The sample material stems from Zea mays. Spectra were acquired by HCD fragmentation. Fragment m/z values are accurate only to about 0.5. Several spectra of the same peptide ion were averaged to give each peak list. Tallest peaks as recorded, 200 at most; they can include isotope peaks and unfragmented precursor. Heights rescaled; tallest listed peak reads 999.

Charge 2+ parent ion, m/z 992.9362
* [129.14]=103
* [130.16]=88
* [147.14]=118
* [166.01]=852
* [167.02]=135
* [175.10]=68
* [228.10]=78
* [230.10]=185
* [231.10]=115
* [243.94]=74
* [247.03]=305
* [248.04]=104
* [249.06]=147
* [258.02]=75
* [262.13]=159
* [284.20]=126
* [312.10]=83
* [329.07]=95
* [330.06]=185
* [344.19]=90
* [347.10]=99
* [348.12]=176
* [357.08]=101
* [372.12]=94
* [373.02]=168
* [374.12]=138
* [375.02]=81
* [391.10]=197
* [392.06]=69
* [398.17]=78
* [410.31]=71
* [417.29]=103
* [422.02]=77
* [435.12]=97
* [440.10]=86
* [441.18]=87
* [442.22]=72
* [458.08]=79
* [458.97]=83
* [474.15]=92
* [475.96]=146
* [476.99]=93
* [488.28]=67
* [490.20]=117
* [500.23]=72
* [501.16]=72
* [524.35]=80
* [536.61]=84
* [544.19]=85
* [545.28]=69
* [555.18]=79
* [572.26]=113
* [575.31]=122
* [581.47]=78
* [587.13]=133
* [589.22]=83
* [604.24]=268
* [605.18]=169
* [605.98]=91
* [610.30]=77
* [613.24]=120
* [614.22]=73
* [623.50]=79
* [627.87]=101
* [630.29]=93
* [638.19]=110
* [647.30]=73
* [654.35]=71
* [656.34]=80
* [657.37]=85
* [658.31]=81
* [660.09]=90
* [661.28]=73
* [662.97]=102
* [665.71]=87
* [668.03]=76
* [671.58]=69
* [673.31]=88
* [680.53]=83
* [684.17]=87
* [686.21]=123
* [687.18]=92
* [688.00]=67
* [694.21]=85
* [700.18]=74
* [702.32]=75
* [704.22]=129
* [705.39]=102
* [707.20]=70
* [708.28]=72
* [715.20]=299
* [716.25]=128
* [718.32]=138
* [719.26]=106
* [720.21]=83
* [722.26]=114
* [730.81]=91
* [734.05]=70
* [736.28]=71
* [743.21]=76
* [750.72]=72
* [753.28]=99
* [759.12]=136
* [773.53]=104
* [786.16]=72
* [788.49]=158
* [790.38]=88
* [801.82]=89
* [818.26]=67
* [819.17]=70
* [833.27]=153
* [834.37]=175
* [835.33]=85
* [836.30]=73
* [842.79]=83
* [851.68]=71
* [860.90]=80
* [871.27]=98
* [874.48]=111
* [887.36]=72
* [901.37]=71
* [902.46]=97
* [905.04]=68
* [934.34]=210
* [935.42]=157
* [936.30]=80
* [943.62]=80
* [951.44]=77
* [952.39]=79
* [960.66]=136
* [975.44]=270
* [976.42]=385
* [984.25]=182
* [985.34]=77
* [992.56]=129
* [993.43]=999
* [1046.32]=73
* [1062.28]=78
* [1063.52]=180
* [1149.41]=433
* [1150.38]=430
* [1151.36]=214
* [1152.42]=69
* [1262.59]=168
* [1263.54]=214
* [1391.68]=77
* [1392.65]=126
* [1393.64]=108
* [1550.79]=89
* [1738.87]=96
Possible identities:
  VM(ox)TSGTEISQTN(deam)DNVEDK	50%
  VM(ox)TSGTEISQ(deam)TNDNVEDK	25%
  VM(ox)TSGTEISQTNDN(deam)VEDK	20%
Too few site-determining ions to place the modification firmly.
Peaks accounted for for the leading candidate: 147.14 (y1) | 262.13 (y2) | 391.10 (y3) | 490.20 (y4) | 604.24 (y5) | 719.26 (y6) | 834.37 (y7) | 1063.52 (y9) | 1263.54 (y11) | 1392.65 (y12) | 1550.79 (y14) | 1738.87 (y16) | 247.03 (b2) | 348.12 (b3) | 435.12 (b4) | 722.26 (b7) | 835.33 (b8) | 330.06 (b3-H2O) | 474.15 (b5-H2O) | 575.31 (b6-H2O) | 704.22 (b7-H2O) | 818.26 (b8-NH3) | 392.06 (y3 13C) | 1393.64 (y12 13C)